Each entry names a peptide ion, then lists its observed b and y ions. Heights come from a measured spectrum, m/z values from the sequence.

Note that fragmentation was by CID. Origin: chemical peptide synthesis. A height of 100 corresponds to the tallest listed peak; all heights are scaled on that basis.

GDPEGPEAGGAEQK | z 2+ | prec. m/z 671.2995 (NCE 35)
275.171 (1) y2
399.151 (4) b4
456.173 (9) b5
532.273 (2) y5
585.275 (100) y12²⁺
589.294 (9) y6
660.331 (5) y7
682.268 (2) b7
753.305 (7) b8
810.326 (2) b9
886.427 (17) y9
938.385 (2) b11
943.448 (22) y10
1067.428 (3) b12
1072.491 (2) y11
1195.486 (2) b13

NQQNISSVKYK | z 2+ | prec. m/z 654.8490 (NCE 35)
243.109 (33) b2
310.176 (41) y2
356.205 (4) y6²⁺
371.167 (17) b3
438.271 (33) y3
469.769 (3) y8²⁺
485.210 (17) b4
533.798 (11) y9²⁺
537.340 (16) y4
581.796 (26) b10²⁺
597.828 (13) y10²⁺
598.294 (53) b5
624.372 (33) y5
685.326 (4) b6
711.404 (100) y6
772.358 (1) b7
824.488 (37) y7
871.427 (16) b8
938.531 (74) y8
999.522 (6) b9
1066.589 (83) y9
1162.585 (21) b10

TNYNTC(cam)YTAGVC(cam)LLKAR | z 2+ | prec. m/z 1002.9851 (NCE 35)
374.251 (11) y3
458.773 (8) y8²⁺
487.335 (14) y4
493.204 (5) b4
494.292 (5) y9²⁺
594.252 (5) b5
600.419 (11) y5
706.363 (8) y12²⁺
754.282 (8) b6
756.887 (16) y13²⁺
760.450 (65) y6
813.908 (38) y14²⁺
859.518 (24) y7
880.411 (8) b15²⁺
895.440 (73) y15²⁺
915.929 (11) b16²⁺
916.540 (100) y8
917.346 (54) b7
987.577 (92) y9
1018.393 (11) b8
1088.625 (76) y10
1089.431 (35) b9
1146.452 (5) b10
1245.521 (16) b11
1251.688 (49) y11
1411.719 (51) y12
1512.766 (22) y13
1626.809 (11) y14
1631.719 (3) b14
1830.851 (14) b16

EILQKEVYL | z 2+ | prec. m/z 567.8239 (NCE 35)
243.134 (14) b2
295.165 (100) y2
356.218 (5) b3
371.211 (2) b6²⁺
390.219 (3) y6²⁺
394.234 (4) y3
420.745 (3) b7²⁺
446.761 (36) y7²⁺
484.277 (9) b4
503.303 (100) y8²⁺
523.276 (6) y4
612.372 (2) b5
651.371 (21) y5
741.414 (3) b6
779.430 (10) y6
840.483 (32) b7
892.514 (10) y7
1003.546 (6) b8
1005.598 (15) y8

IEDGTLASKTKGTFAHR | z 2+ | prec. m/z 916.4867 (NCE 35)
312.178 (3) y2
358.161 (2) b3
383.215 (4) y3
458.243 (1) b9²⁺
516.230 (3) b5
530.283 (6) y4
566.815 (3) y10²⁺
601.325 (2) b12²⁺
602.333 (4) y11²⁺
629.314 (2) b6
631.331 (6) y5
658.875 (10) y12²⁺
688.353 (44) y6
700.351 (3) b7
709.399 (4) y13²⁺
725.383 (1) b14²⁺
737.910 (100) y14²⁺
760.901 (7) b15²⁺
787.383 (5) b8
795.423 (45) y15²⁺
816.448 (26) y7
829.431 (3) b16²⁺
859.945 (8) y16²⁺
917.495 (3) y8
1016.526 (8) b10
1045.590 (22) y9
1132.622 (49) y10
1144.621 (14) b11
1201.642 (2) b12
1203.659 (38) y11
1302.690 (3) b13
1316.743 (9) y12
1449.758 (3) b14
1520.796 (4) b15
1589.839 (2) y15
1657.854 (12) b16

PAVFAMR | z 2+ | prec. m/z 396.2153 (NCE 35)
169.097 (52) b2
175.119 (5) y1
262.636 (2) y4²⁺
268.166 (27) b3
306.159 (5) y2
377.197 (19) y3
415.234 (5) b4
486.271 (3) b5
524.265 (76) y4
617.312 (2) b6
623.333 (100) y5
694.370 (25) y6